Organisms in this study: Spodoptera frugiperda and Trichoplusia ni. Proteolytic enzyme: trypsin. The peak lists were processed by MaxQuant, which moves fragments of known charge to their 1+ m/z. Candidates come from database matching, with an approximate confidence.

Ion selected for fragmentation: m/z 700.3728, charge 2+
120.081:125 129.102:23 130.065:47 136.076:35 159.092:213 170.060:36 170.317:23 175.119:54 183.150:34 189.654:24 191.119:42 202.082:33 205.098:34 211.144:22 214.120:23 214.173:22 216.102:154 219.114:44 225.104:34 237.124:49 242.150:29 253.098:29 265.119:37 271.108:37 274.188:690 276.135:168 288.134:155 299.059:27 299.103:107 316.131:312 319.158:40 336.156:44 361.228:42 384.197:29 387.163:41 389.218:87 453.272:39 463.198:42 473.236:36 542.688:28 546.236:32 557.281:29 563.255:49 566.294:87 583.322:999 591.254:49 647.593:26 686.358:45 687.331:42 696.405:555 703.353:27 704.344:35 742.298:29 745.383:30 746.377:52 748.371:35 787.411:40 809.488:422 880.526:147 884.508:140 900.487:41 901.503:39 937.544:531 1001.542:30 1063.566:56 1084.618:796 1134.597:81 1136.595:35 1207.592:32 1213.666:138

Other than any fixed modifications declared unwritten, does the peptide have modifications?
No.

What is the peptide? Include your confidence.
WEFGAILPPDVR (confidence 0.99)

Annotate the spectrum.
imm. F = 120.081, imm. W = 159.092, y1 = 175.119, int LP-28 = 183.150, int FG = 205.098, int LP = 211.144, int GAI = 242.150, y2 = 274.188, int FGA = 276.135, a2 = 288.134, b2 = 316.131, y3 = 389.218, b3 = 463.198, y5-17 = 566.294, y5 = 583.322, b5 = 591.254, y6 = 696.405, b6 = 704.344, y7 = 809.488, y8 = 880.526, y9 = 937.544, y10 = 1084.618, y11 = 1213.666

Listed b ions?
b2, b3, b5 and b6.

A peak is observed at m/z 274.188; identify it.
The peak at m/z 274.188 belongs to y2, i.e. the last 2 residues (VR), charge 1+.

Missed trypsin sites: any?
No missed cleavages.